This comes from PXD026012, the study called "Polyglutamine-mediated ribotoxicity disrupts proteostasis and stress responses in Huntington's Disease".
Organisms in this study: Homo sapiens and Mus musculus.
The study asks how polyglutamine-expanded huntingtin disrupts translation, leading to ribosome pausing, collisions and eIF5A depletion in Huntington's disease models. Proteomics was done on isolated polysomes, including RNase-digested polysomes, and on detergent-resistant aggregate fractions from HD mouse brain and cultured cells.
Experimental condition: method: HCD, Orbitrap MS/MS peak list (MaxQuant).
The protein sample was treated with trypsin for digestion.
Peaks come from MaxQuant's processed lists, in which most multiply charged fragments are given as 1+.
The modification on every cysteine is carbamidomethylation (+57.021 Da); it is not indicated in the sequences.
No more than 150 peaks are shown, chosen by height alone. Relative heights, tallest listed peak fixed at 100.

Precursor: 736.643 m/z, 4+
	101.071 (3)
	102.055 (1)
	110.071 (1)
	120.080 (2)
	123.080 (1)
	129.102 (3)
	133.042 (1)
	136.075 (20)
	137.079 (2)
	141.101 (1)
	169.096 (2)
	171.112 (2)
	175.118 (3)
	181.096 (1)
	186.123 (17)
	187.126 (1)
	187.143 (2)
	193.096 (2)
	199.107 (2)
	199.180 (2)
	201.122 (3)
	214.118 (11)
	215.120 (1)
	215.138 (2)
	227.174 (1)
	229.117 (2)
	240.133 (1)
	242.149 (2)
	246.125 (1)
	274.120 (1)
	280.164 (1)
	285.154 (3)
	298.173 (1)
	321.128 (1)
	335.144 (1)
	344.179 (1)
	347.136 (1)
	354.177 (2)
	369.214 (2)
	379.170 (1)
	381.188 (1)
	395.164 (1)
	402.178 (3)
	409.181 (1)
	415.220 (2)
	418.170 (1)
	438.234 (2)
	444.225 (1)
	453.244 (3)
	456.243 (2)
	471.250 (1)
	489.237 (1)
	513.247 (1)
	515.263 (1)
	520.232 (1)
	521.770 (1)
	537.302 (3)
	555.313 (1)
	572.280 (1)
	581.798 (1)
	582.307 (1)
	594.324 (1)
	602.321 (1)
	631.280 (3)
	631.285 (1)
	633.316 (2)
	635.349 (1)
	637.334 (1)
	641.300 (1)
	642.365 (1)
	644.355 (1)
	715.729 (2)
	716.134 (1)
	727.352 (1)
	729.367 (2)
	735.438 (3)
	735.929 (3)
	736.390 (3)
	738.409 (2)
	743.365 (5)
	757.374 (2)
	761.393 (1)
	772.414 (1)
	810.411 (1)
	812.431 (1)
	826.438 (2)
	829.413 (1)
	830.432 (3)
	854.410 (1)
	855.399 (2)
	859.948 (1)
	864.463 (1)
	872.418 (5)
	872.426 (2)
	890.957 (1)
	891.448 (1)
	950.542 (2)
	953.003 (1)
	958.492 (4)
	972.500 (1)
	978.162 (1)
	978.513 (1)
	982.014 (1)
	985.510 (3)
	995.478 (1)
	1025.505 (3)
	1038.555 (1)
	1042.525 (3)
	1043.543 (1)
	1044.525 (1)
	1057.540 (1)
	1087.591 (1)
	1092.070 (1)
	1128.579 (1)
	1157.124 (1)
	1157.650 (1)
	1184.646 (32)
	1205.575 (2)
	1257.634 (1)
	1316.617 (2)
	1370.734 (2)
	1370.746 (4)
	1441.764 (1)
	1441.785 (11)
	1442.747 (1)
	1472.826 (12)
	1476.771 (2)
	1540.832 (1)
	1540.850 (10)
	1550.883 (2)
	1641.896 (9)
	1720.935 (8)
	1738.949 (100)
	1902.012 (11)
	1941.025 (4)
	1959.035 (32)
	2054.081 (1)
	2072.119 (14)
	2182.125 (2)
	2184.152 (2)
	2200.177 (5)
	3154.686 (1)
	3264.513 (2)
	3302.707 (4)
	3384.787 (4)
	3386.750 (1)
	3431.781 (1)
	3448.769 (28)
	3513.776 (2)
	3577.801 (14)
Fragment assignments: y1 (175.12) | y5 (637.33) | y8 (950.54) | y9 (1087.59) | y10 (1184.65) | y11++ (642.37) | y12 (1370.75) | y13 (1441.79) | y14 (1540.85) | y15 (1641.90) | y16 (1738.95) | y17 (1902.01) | y18 (1959.04) | y19 (2072.12) | y20 (2200.18) | y21++ (1157.12) | b2 (214.12) | b3 (285.15) | b5 (471.25) | b6 (631.28) | b8 (872.43) | b9 (985.51) | b10 (1042.53) | y16-H2O (1720.94) | y18-H2O (1941.03) | y20-NH3++ (1092.07) | b4-H2O (354.18) | b5-H2O (453.24) | b8-H2O (854.41) | b8-NH3 (855.40) | b10-NH3 (1025.51) | a2 (186.12) | VA internal (171.11) | PT-H2O internal (181.10) | PT internal (199.11) | II-CO internal (199.18) | TV internal (201.12) | II internal (227.17) | LQ internal (242.15) | CL-CO internal (246.13) | CL internal (274.12) | PTV-H2O internal (280.16) | PTV internal (298.17) | SVC internal (347.14) | PTVA internal (369.21) | CLQ internal (402.18) | ASVC internal (418.17) | PTVAS internal (456.24) | CLQI internal (515.26) | PTVASV internal (555.31) | imm Q (101.07) | imm H (110.07) | imm C(cam) (133.04) | imm Y (136.08) | imm Y isotope (137.08) | a2 isotope (187.13) | b2 isotope (215.12)
Match: NVASVCLQIGYPTVASVPHSIINGYKR
Reliability: very high, 99%
Other candidates: -
Molecular formula: C131H211N37O38S
Calculated mass: 2942.5436 Da
Intensity explained: 65%
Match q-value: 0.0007